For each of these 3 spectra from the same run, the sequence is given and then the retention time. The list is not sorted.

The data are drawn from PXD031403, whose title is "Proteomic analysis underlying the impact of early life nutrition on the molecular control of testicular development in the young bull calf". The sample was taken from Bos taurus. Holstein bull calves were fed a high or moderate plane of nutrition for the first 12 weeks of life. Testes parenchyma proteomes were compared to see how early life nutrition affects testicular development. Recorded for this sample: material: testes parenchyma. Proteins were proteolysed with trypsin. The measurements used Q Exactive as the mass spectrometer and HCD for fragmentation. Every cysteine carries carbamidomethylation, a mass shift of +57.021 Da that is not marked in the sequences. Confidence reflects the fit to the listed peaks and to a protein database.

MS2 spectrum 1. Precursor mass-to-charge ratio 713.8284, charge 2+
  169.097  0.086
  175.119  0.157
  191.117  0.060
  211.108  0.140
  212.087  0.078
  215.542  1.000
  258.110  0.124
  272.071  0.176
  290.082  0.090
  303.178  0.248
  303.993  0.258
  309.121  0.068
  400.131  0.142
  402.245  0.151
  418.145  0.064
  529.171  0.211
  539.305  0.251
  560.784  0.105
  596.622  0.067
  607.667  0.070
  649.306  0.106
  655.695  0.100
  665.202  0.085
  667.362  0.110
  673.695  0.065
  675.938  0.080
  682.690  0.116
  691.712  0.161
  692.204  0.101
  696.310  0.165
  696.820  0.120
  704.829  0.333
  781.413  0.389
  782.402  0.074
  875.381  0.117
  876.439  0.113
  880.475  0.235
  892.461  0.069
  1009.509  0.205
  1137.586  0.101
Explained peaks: {"y1": 175.12, "y2": 303.18, "y3": 402.25, "y4": 539.31, "y5": 667.36, "y6": 781.41, "y7": 880.48, "y8": 1009.51, "y9": 1137.59, "y10++": 649.31, "b2": 290.08, "b3": 418.15, "y9-NH3++": 560.78, "b2-H2O": 272.07, "b3-H2O": 400.13, "b4-H2O": 529.17, "precursor-H2O++": 704.83, "int(QE)": 258.11}
Top candidate: ECQEVNQHVQR (near certain)
Retention time: 17.1 min

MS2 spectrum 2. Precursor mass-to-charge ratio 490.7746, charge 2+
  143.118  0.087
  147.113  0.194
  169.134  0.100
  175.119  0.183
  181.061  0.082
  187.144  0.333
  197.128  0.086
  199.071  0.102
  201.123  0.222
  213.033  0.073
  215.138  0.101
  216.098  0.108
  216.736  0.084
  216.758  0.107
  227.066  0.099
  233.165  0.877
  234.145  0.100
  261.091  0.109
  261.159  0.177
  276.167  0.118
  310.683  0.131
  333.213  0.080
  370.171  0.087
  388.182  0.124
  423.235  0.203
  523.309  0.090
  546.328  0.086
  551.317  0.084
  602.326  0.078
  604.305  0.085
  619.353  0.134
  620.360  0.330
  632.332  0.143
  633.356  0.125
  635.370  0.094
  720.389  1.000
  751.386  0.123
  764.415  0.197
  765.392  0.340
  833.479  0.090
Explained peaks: {"y1": 147.11, "y2": 234.15, "y3": 333.21, "y6": 546.33, "y7": 633.36, "y8": 720.39, "y9": 833.48, "b2": 261.16, "a2": 233.17}
Top candidate: FLSSAAAVSK (near certain)
Retention time: 35.3 min

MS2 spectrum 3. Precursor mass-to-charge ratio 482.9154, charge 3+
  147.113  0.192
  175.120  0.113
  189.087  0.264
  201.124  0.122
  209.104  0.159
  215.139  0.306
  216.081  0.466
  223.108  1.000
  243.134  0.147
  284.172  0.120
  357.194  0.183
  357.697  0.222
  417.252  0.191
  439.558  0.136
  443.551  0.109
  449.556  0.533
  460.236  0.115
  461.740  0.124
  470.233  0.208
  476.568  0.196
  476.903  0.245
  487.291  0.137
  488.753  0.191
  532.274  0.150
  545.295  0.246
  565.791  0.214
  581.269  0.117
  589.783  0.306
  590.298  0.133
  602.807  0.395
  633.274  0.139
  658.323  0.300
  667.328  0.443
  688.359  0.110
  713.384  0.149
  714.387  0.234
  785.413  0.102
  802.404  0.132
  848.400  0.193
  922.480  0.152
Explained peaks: {"y1": 147.11, "y7": 848.40, "y8++": 488.75, "y9++": 545.30, "y10++": 602.81, "y11++": 667.33, "b2": 243.13, "y11-H2O++": 658.32, "a2": 215.14}
Top candidate: IEDIKEEGEEKK (near certain)
Retention time: 18.7 min